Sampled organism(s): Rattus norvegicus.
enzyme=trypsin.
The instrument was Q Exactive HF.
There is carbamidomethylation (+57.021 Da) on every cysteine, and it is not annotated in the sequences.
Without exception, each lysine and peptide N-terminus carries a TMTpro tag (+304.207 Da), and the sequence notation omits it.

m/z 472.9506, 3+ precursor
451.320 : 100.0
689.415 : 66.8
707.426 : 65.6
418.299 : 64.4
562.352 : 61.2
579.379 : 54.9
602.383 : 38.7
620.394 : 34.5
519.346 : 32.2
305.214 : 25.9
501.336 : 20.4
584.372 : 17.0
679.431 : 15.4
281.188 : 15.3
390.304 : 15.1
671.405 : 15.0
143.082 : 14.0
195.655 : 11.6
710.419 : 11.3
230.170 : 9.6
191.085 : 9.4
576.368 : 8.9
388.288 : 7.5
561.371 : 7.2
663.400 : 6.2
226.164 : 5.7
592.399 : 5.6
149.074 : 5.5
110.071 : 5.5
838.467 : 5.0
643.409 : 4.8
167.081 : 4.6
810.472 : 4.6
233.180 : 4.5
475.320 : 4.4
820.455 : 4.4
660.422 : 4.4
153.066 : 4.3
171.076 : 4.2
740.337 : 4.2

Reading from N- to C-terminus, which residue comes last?
Lysine, symbol K.

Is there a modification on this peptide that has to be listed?
Modifications to report: none.

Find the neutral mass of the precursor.
The calculation (m/z − 1.00728) × 3 returns 1415.830 Da.

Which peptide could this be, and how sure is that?
#1 ITTSMQK, 0.99

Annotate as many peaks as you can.
226.164  y1(2+)
305.214  intact tag
390.304  a1
418.299  b1
451.320  y1
501.336  b2-H2O
519.346  b2
561.371  y2-H2O
562.352  y2-NH3
579.379  y2
592.399  a3
602.383  b3-H2O
620.394  b3
679.431  a4
689.415  b4-H2O
707.426  b4
710.419  y3
810.472  a5
820.455  b5-H2O
838.467  b5

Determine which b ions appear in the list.
b1, b2, b3, b4 and b5.

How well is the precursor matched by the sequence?
Expected m/z 472.9507; deviation -0.3 ppm.